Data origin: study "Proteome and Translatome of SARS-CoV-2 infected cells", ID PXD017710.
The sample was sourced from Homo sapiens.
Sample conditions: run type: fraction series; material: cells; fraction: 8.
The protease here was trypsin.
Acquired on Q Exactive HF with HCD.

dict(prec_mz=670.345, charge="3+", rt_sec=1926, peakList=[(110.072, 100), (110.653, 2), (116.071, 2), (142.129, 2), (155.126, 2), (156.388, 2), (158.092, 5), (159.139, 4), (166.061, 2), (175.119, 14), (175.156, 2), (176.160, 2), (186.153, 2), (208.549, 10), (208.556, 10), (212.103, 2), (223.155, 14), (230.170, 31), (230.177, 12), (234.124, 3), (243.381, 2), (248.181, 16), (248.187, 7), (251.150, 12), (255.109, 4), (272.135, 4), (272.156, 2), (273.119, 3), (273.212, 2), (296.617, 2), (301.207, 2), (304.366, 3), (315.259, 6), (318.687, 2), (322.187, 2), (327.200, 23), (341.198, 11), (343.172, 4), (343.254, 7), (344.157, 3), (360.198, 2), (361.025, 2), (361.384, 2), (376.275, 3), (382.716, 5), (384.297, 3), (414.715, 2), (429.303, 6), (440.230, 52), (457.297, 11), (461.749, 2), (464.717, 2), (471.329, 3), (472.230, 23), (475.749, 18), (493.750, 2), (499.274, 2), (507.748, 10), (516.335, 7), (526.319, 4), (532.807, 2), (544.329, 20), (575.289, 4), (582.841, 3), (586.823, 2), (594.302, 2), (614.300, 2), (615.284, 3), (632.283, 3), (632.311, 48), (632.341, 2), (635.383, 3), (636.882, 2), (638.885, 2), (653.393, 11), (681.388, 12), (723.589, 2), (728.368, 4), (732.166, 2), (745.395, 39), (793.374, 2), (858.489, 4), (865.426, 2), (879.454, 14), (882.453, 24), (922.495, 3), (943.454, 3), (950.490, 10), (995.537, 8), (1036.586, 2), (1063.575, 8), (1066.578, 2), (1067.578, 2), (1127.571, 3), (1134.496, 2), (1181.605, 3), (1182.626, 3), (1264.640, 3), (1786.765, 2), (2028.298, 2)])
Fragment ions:
ion	m/z
immonium H	110.072
y6	632.311
y7	745.395
tag ion	230.170
y8	882.453
b6(2+)	472.230
b3	544.329
b6-CH4SO	879.454
int. LH-CO	223.155
y1	175.119
int. LH	251.150
b4	681.388
a4	653.393
b2	457.297
b4(2+)	341.198
b7(2+)	507.748
b7-CH4SO	950.490
y9	995.537
b8-CH4SO	1063.575
b1	343.254
a3	516.335
a1	315.259
a2	429.303
y1-NH3	158.092
y7-NH3	728.368
b3-H2O	526.319
int. GSQ-H2O	255.109
y2-NH3	272.135
y5	575.289
y3-NH3	343.172
b9	1264.640
int. GSQ	273.119
int. GSQA	344.157
y6-NH3	615.284
b8	1127.571
y11	1181.605
b6	943.454
y10 iso1	1067.578
y3	360.198
int. ALH	322.187
y10	1066.578
y8-NH3	865.426
b5(2+)	414.715
y6-H2O	614.300
ID: [+229.1629]-LNSHM[+15.9949]N[+0.9840]ALHLGSQANR - 0.99
Modifications: a TMT 6/10/11-plex tag on the N-terminus, oxidation on M5 and deamidation on N6 | Elemental formula: C80[13C]4H138N27[15N]O27S | Explained intensity: 66% | Cleavages seen: 13 of 15 | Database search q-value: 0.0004 | Taxon: Homo sapiens | Neutral mass: 2008.013 Da